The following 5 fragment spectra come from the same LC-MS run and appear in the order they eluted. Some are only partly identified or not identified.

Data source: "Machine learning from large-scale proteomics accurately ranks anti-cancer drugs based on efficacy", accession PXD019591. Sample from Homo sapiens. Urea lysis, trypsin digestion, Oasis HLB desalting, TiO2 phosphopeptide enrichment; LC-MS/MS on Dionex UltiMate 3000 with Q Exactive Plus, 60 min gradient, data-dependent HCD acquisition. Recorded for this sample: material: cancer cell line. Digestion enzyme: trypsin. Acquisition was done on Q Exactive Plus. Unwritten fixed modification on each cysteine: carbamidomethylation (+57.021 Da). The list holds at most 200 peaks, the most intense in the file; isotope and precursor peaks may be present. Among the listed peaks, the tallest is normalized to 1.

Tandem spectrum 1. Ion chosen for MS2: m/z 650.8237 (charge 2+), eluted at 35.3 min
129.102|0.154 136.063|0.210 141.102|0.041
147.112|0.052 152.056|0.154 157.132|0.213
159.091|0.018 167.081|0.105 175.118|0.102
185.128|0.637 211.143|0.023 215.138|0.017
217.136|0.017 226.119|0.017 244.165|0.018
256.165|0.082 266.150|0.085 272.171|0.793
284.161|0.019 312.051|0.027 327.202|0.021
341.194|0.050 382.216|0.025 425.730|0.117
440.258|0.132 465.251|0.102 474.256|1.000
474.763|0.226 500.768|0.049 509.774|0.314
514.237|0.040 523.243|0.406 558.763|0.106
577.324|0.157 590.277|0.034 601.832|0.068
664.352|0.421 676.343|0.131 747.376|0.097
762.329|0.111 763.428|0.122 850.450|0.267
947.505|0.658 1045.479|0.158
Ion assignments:
175.118	y1 +R
272.171	y2 +P
762.329	y6
1045.479	y9 +PSV
523.243	y9++
558.763	y10++ +A
185.128	b2 +LA
256.165	b3 +A
341.194	y3-H3PO4
440.258	y4-H3PO4
577.324	y5-H3PO4
664.352	y6-H3PO4
382.216	y7-H3PO4++
850.450	y8-H3PO4
425.730	y8-H3PO4++
947.505	y9-H3PO4
474.256	y9-H3PO4++
514.237	y9-H2O++
509.774	y10-H3PO4++
157.132	a2
601.832	p-H3PO4++
266.150	int PSV-H2O
284.161	int PSV
Top hit: LAAPSVSHVS[+79.9663]PR (prob. 99%)
Modified residues: phosphorylation on S10; Elemental formula: C53H90N17O19P; Bonds covered: 5 of 11

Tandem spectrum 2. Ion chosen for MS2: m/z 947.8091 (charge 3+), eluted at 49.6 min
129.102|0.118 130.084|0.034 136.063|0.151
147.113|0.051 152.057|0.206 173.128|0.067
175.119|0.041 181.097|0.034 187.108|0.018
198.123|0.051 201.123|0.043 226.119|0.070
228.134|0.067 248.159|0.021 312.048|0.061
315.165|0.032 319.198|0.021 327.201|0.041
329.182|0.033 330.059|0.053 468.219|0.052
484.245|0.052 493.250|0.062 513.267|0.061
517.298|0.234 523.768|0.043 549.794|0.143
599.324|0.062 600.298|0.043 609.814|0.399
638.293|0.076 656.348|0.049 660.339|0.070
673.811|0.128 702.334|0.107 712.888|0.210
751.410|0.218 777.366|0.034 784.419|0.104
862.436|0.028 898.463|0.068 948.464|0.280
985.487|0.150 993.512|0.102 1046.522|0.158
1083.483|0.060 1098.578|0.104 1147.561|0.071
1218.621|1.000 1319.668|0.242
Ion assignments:
147.113	y1 +K
248.159	y2 +T
319.198	y3 +A
517.298	y5 +PT
751.410	y7 +PH
993.512	y9 +NQ
1218.621	y11 +PQ
609.814	y11++
1319.668	y12 +T
660.339	y12++
201.123	b2 +SI
129.102	y1-H2O
130.084	y1-NH3
862.436	y8-NH3
513.267	b5-H3PO4
600.298	b6-H3PO4
784.419	b8-H3PO4
985.487	b10-H3PO4
493.250	b10-H3PO4++
1098.578	b11-H3PO4
549.794	b11-H3PO4++
599.324	b12-H3PO4++
656.348	b13-H3PO4++
712.888	b14-H3PO4++
173.128	a2
198.123	int PQ-CO
226.119	int PQ
228.134	int NI
315.165	int SNI
327.201	int NIV
329.182	int NLT
468.219	int PQNQ
702.334	int PQNQPH
Top hit: SIS[+79.9663]KDSLASNIVNLTPQNQPHPTATK (prob. 50%); alternatively SISKDS[+79.9663]LASNIVNLTPQNQPHPTATK (prob. 40%); alternatively S[+79.9663]ISKDSLASNIVNLTPQNQPHPTATK (prob. 5%)
The doubt is over which residue is modified.

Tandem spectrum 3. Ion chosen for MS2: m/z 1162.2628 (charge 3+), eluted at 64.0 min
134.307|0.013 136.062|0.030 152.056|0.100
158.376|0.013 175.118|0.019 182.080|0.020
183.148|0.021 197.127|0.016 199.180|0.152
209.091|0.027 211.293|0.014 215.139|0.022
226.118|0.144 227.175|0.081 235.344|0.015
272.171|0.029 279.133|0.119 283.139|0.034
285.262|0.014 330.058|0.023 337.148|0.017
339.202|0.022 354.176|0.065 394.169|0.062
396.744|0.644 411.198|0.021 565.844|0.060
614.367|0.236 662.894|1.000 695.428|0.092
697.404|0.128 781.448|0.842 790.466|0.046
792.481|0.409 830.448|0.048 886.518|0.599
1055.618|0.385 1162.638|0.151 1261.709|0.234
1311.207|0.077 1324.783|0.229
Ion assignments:
175.118	y1 +R
272.171	y2 +P
695.428	y6
792.481	y7 +P
396.744	y7++
565.844	y10++ +PQI
614.367	y11++ +P
1324.783	y12 +P
662.894	y12++
227.175	b2 +IL
697.404	y13-H3PO4++
781.448	y15-H3PO4++
886.518	y17-H3PO4++
1055.618	y20-H3PO4++
1311.207	y25-H3PO4++
199.180	a2
226.118	int PQ
283.139	int GPQ
339.202	int PLQ
354.176	int PQQ
411.198	int GPQQ
Top hit: ILEGPQQSLSGS[+79.9663]PLQPIPAS[+79.9663]PPPQIPPGLRPR (prob. 50%); alternatively ILEGPQQS[+79.9663]LSGSPLQPIPAS[+79.9663]PPPQIPPGLRPR (prob. 20%); alternatively ILEGPQQSLS[+79.9663]GSPLQPIPAS[+79.9663]PPPQIPPGLRPR (prob. 20%)
The doubt is over which residue is modified.

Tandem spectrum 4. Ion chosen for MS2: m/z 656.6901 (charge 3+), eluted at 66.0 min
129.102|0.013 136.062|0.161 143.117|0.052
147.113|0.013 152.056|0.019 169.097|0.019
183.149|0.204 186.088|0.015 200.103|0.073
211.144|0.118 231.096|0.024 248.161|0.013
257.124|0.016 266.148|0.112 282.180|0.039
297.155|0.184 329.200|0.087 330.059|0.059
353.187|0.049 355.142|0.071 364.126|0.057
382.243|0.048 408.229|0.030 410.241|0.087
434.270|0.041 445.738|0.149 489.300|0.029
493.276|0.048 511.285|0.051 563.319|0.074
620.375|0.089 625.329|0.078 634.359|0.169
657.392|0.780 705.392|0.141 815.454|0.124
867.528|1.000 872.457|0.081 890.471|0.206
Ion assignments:
147.113	y1 +K
248.161	y2 +T
489.300	y4 +QL
329.200	y6++ +PA
867.528	y8 +PL
434.270	y8++
364.126	b3 +S[+79.9663]PV
129.102	y1-H2O
266.148	b3-H3PO4
563.319	b6-H3PO4
634.359	b7-H3PO4
705.392	b8-H3PO4
890.471	b10-H3PO4
169.097	int PA
183.149	int PL-CO
186.088	int QG
200.103	int AQ
211.144	int PL
257.124	int AQG
282.180	int PLA
297.155	int PAQ
410.241	int LPAQ
511.285	int PAQLT
620.375	int PLPAQL
Top hit: S[+79.9663]PVSPLAAQGIPLPAQLTK (prob. 95%)
Modified residues: phosphorylation on S1; Elemental formula: C86H147N22O28P; Bonds covered: 6 of 18; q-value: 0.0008

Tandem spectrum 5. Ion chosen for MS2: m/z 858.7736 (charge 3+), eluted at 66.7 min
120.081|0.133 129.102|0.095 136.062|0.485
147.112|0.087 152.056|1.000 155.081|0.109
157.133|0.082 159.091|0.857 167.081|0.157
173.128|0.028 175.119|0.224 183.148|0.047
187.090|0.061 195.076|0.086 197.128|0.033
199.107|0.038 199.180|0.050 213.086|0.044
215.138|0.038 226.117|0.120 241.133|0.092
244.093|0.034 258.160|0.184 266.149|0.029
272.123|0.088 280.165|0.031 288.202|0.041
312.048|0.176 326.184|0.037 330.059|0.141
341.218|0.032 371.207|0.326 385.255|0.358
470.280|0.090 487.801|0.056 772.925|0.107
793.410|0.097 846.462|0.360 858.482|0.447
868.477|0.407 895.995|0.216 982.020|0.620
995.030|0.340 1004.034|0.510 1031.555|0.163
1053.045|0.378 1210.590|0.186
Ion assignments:
175.119	y1 +R
288.202	y2 +L
385.255	y3 +P
793.410	y14++
371.207	b3 +LAW
470.280	b4 +V
868.477	y16-H3PO4++
1004.034	y19-H3PO4++
157.133	a2
272.123	int VGD
120.081	immonium F
159.091	immonium W
Top hit: LAWVGDVFTATPAEPRPLTS[+79.9663]PLR (prob. 70%); alternatively LAWVGDVFTATPAEPRPLT[+79.9663]SPLR (prob. 10%); alternatively LAWVGDVFTAT[+79.9663]PAEPRPLTSPLR (prob. 5%)
The doubt is over which residue is modified.